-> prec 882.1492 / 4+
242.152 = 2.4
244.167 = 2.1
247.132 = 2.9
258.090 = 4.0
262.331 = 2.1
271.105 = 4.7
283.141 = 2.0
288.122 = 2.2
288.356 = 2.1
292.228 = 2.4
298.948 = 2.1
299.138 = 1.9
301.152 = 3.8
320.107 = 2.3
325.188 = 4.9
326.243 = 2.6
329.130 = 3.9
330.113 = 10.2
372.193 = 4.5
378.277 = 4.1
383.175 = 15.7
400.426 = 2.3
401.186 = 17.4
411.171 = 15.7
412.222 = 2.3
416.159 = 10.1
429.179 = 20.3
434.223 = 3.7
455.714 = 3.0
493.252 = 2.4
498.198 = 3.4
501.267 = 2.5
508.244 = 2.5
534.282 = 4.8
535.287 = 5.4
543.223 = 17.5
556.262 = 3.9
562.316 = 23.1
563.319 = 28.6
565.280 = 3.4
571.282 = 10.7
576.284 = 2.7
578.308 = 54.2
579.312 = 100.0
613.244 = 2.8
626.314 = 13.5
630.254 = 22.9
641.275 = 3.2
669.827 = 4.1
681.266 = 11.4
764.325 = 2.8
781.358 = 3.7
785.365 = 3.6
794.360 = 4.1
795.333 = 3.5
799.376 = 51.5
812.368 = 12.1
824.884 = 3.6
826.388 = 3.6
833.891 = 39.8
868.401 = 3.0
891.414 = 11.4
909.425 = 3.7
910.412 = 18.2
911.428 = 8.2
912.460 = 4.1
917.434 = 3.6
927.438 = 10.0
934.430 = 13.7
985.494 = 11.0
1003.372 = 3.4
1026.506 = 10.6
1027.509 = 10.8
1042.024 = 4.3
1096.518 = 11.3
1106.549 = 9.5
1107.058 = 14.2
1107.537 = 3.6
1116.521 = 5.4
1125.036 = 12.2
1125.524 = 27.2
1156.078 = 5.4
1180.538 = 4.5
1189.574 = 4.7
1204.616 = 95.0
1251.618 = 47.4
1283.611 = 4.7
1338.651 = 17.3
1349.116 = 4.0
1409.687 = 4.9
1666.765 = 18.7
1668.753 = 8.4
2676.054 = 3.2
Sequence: [Gln->pyro-Glu]-QMSVNSSIMGMQGPNLSNPC[Carbamidomethyl]ASPQVQPMHSEAK
Posterior probability: 99%
Modified residues: cyclisation to pyroglutamate on the N-terminus and carbamidomethylation on C20
Chemical formula: C144H233N43O50S5
Intensity explained: 47%
Cleavages seen: 17 of 32
Protein: Cyclic AMP-responsive element-binding protein 5 (CREB5, Q02930)
Taxon: Homo sapiens
Precursor neutral mass: 3524.568 Da
Order not fixed by the main ion series: Q1-S3, S7-Q12, P14-L16, S17-N18, P23-Q24, P27-M28, S30-K33
Annotation: int(PC[Carbamidomethyl]) (258.090) | int(QGP) (283.141) | int(SEA) (288.122) | int(SNP) (299.138) | int(SVN) (301.152) | int(PNL) (325.188) | int(PC[Carbamidomethyl]A) (329.130) | b3 (330.113) | a4 (401.186) | b4-18 (411.171) | int(PNLS) (412.222) | int(PC[Carbamidomethyl]AS) (416.159) | b4 (429.179) | y4 (434.223) | y8-17^2+ (455.714) | b5 (543.223) | y15^3+ (556.262) | y5 (571.282) | y11^2+ (626.314) | b6 (630.254) | int(PC[Carbamidomethyl]ASPQ) (641.275) | y12^2+ (669.827) | y7-18 (781.358) | y14^2+ (785.365) | y7 (799.376) | b8-18 (812.368) | y15-18^2+ (824.884) | y15^2+ (833.891) | y8-18 (909.425) | y8-17 (910.412) | y8 (927.438) | y17^2+ (934.430) | y9 (1026.506) | y9 M+1 (1027.509) | y20^2+ (1096.518) | y21-17^2+ (1116.521) | y21^2+ (1125.036) | y22-17^2+ (1180.538) | y11 (1251.618) | y12 (1338.651) | y13 (1409.687) | y15 (1666.765)

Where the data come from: Source species: Homo sapiens. The sample: strain: U2OS; treatment: hydroxyurea; time: 24 h; extract: His10-SUMO-2 conjugate purification (denaturing). The peptides result from digestion with trypsin. Precursors were fragmented using HCD.